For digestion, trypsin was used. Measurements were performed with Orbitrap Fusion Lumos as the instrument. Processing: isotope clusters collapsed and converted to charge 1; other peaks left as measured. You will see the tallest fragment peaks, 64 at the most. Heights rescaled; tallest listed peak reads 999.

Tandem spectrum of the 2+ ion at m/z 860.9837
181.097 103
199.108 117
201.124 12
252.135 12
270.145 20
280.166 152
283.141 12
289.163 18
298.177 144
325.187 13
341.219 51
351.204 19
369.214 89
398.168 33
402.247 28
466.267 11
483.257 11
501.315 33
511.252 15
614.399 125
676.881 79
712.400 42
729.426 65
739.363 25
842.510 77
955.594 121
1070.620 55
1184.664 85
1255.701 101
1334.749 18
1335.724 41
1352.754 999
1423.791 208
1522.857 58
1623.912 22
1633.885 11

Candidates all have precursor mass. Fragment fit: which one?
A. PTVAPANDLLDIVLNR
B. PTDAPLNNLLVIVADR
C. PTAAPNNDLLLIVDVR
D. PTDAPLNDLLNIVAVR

Answer: A (PTVAPANDLLDIVLNR).

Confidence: very high
Fragment ions:
- 289.163: y2 +NR
- 402.247: y3 +L
- 501.315: y4 +V
- 614.399: y5 +I
- 729.426: y6 +D
- 842.510: y7 +L
- 955.594: y8 +L
- 1070.620: y9 +D
- 1184.664: y10 +N
- 1255.701: y11 +A
- 1352.754: y12 +P
- 676.881: y12++
- 1423.791: y13 +A
- 712.400: y13++
- 1522.857: y14 +V
- 1623.912: y15 +T
- 199.108: b2 +PT
- 298.177: b3 +V
- 369.214: b4 +A
- 466.267: b5 +P
- 1334.749: y12-H2O
- 1335.724: y12-NH3
- 181.097: b2-H2O
- 280.166: b3-H2O
- 351.204: b4-H2O
- 341.219: a4
- 201.124: internal TV
- 283.141: internal PAN
- 398.168: internal PAND
- 511.252: internal PANDL